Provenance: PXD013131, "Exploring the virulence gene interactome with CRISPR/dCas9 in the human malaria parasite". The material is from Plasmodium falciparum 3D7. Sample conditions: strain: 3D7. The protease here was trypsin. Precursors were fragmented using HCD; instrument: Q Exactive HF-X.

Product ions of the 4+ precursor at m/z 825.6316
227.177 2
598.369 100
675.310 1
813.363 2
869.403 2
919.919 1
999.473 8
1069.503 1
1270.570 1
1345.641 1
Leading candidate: ADNNFNKEQQNAFYEILNM(+15.99)PNLNEEQR 60%
Measured neutral mass: 3298.497 Da
Assigned peaks: y5+ = 675.310, y8+ = 999.473